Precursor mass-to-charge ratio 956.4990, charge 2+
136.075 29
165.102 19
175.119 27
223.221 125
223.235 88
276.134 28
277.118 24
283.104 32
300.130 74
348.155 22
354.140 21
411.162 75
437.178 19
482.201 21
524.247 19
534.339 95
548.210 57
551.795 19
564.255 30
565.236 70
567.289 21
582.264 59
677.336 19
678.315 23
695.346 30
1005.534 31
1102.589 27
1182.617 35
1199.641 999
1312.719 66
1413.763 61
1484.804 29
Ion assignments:
| m/z | ion |
|---|---|
| 175.119 | y1 |
| 283.104 | b3-NH3 |
| 300.130 | b3 |
| 411.162 | b4-NH3 |
| 482.201 | b5-NH3 |
| 534.339 | y4 |
| 551.795 | y10++ |
| 582.264 | b6-H2O |
| 695.346 | b7-H2O |
| 1005.534 | y9 |
| 1102.589 | y10 |
| 1182.617 | y11-NH3 |
| 1199.641 | y11 |
| 1312.719 | y12 |
| 1413.763 | y13 |
| 1484.804 | y14 |
Peptide: QGNQATIPPPATSDFIVR - secure
PTMs: none; Formula: C84H134N24O27; Calculated monoisotopic mass: 1910.9850 Da; Mass error: -0.8 ppm; Intensity explained: 73%; Cleavages seen: 9 of 17; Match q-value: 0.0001; Source protein: Protein transport protein Sec24-like At4g32640 family (KK1_008356, A0A151TQ51); Protein positions: 361-378; Organism: Cajanus cajan; Precursor neutral mass: 1910.983 Da

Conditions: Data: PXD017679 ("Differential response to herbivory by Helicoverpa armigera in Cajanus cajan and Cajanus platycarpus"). Sample origin: Cajanus cajan. Recorded for this sample: material: leaf. Protease used: trypsin. Run on Q Exactive HF.